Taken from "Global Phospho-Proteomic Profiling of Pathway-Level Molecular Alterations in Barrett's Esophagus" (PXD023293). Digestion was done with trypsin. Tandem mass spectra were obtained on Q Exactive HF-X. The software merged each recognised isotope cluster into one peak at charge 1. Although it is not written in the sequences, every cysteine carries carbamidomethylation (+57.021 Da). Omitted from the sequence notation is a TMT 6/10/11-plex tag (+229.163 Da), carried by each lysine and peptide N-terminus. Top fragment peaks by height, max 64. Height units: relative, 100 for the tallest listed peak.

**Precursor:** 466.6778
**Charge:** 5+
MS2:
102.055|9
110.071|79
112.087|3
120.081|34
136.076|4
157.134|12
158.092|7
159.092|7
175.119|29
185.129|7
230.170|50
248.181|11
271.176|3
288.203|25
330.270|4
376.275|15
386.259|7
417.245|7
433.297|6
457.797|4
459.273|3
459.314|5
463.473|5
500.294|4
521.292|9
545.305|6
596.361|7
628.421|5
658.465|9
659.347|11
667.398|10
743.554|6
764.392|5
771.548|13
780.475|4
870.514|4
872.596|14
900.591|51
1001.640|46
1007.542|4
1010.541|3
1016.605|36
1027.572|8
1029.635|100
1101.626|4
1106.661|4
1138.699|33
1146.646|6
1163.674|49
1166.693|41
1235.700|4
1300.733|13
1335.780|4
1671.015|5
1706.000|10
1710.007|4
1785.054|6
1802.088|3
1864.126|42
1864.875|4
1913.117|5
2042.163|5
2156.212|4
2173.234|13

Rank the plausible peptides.
AKLEEHFKNQELR, probability 0.99

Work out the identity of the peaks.
- y1, 175.119
- y2, 288.203
- y3, 417.245
- y4, 545.305
- y5, 659.347
- y6, 1016.605
- y7, 1163.674
- y8, 1300.733
- b2, 658.465
- b3, 771.548
- b4, 900.591
- b5, 1029.635
- b6, 1166.693
- b8, 1671.015
- b9, 1785.054
- b10, 1913.117
- b11, 2042.163
- y1-NH3, 158.092
- y2-NH3, 271.176
- y6-NH3++, 500.294
- y7-NH3, 1146.646
- a3, 743.554
- a4, 872.596
- a5, 1001.640
- a6, 1138.699
- imm E, 102.055
- imm H, 110.071
- imm R-NH3, 112.087
- imm F, 120.081
- whole tag, 230.170

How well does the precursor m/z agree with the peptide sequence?
The mass error is +0.2 ppm, as the calculated m/z is 466.6777.

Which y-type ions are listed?
y1, y2, y3, y4, y5, y6, y7 and y8.

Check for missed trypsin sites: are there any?
Yes, 2; the enzyme did not cut after K2 and K8.